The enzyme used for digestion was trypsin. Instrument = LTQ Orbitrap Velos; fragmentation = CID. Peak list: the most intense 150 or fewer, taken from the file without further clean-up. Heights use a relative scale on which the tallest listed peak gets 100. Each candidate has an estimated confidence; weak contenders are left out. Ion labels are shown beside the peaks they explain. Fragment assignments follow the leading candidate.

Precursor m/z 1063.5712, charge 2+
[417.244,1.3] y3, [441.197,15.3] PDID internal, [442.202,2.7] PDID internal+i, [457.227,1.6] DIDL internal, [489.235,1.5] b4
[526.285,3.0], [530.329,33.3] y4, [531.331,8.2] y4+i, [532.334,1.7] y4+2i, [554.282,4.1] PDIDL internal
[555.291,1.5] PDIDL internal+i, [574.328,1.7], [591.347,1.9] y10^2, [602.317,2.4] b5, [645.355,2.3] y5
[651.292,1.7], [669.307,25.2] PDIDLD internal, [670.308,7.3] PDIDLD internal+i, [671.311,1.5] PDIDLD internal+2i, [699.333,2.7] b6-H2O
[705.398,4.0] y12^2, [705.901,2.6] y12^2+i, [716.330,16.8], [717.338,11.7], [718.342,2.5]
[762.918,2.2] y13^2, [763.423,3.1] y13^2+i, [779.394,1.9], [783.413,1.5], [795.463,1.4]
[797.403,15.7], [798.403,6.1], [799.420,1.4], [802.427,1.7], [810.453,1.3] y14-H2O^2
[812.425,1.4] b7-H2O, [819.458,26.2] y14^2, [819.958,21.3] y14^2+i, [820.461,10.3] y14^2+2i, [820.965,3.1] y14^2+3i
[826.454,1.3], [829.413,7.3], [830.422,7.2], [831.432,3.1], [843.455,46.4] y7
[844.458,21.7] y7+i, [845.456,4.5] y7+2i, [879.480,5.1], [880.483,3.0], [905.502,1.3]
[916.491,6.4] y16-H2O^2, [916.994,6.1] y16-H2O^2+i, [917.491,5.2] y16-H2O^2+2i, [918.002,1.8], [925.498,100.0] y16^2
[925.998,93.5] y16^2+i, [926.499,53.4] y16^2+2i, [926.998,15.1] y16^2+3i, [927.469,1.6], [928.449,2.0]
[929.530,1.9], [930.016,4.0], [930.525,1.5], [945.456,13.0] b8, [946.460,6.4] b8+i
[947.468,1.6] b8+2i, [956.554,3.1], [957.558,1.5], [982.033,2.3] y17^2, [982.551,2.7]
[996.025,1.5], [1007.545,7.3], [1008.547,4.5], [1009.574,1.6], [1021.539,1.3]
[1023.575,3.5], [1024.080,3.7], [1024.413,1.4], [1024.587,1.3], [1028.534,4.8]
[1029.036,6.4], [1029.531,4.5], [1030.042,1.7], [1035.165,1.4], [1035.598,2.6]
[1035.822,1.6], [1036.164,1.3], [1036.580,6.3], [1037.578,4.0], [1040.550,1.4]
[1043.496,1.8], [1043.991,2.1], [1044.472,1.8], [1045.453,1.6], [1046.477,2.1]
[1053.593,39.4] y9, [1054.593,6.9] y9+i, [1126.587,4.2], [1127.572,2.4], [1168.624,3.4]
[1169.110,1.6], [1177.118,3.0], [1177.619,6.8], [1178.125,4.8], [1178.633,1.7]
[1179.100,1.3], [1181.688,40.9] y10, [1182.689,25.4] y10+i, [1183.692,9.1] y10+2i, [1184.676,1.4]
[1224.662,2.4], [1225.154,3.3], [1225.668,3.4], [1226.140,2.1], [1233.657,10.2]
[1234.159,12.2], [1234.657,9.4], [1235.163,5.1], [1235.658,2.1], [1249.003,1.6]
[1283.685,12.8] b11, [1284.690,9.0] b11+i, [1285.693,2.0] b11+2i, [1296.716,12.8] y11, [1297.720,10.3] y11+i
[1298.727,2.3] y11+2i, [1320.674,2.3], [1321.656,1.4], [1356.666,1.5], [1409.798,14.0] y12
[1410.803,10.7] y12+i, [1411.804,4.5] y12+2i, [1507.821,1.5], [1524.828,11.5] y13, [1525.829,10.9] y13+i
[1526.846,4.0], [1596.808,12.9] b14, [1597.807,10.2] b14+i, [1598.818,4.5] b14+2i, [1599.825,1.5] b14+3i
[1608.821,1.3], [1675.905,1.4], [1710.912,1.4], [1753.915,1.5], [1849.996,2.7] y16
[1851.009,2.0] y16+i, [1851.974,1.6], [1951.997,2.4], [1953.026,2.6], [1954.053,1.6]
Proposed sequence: YLPDIDLDKPIPTDILER (very strong)
Chemical formula: C97H156N22O31
Matched intensity: 74%
Bonds covered: 12 of 17
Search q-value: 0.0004
Order taken from the database: P3-D4, P10-I11, P12-T13, L16-R18